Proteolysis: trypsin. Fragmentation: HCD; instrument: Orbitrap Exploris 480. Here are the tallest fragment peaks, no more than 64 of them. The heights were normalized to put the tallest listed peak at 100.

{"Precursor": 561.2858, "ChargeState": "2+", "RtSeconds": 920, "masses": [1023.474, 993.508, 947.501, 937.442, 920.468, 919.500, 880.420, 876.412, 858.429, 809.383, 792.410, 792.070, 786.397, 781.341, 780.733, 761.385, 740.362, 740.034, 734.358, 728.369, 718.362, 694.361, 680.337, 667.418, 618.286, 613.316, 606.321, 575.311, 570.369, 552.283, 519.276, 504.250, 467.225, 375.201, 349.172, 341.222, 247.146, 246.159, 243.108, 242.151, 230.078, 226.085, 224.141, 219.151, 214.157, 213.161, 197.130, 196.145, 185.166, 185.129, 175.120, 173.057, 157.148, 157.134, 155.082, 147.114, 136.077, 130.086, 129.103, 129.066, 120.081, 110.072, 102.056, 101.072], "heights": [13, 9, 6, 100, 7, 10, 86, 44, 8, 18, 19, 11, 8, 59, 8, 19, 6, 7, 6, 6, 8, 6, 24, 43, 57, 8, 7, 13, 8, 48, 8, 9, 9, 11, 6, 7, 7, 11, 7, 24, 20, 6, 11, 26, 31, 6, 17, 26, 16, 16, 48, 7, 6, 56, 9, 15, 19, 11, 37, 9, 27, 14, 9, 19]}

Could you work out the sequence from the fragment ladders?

Precursor (2+) at m/z 561.2858: neutral mass 1120.557 Da.

Series: y; read from: C-terminus; start: water plus a proton (19.018):
y1 175.120: +156.102 = R
y2 246.159: +71.039 = A
y3 375.201: +129.042 = E
y4 504.250: +129.049 = E
y 880.420: +376.170 = residues left unassigned
y 993.508: +113.088 = L/I
Remaining mass between the last y ion and MH+: 128.06 = Q

b ladder from the N-terminus, baseline proton = 1.007:
b2 242.151: +241.144 = perhaps L/I + Q (order unknown)
b 876.412: +634.261 = residues left unassigned
The whole peptide (MH+ - H2O) lies 227.14 above the last b ion, matching perhaps A + R, or L/I + N, or Q + V (order unknown)

Reading, N- to C-terminus: QL<376.170>EEAR (unresolved stretches are given as masses). Leu and Ile weigh the same, so both are written L.

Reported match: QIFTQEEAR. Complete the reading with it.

376.170: FTQ, 376.175 by calculation
Peptide mass: 1120.551 Da (calculated).

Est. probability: 99%
Marked peaks:
ion	m/z
a1	101.072
immonium E	102.056
immonium F	120.081
y1	175.120
a2	214.157
b2-H2O	224.141
b2	242.151
y2	246.159
y3	375.201
y4	504.250
precursor-H2O++	552.283
b7	876.412
y7	880.420
y8	993.508